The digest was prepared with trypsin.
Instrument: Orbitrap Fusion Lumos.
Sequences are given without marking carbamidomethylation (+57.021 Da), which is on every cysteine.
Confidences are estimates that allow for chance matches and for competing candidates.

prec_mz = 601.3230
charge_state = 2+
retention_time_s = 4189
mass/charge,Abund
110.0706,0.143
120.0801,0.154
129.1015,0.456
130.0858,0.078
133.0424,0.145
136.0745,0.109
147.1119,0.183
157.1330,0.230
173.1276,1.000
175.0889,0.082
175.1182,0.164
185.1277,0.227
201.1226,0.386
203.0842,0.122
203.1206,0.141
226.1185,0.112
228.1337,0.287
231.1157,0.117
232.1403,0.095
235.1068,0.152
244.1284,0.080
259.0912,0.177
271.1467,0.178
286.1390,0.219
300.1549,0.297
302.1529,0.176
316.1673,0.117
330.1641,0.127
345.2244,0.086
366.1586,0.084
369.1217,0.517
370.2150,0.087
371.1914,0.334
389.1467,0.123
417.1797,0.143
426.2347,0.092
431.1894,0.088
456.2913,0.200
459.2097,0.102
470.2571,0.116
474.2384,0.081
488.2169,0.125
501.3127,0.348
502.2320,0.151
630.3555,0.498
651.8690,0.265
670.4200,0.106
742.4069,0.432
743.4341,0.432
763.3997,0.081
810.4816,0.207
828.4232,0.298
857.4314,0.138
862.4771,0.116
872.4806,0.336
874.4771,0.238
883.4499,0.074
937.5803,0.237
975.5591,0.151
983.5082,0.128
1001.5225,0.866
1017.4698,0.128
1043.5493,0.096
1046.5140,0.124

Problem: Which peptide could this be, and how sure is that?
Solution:
1. TVEEIEGVLGR: 99%

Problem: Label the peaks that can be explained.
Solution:
mz,ion
173.1276,a2+
175.1182,y1+
201.1226,b2+
232.1403,y2+
286.1390,internal EGV
300.1549,internal IEG
330.1641,b3+
345.2244,y3+
459.2097,b4+
501.3127,y5+
630.3555,y6+
743.4341,y7+
857.4314,b8+
872.4806,y8+
983.5082,y9-H2O+
1001.5225,y9+

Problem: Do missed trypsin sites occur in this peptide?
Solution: No missed sites.

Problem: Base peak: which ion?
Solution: The ion a2+ accounts for m/z 173.1276: the first 2 residues (TV), charge 1+, minus CO.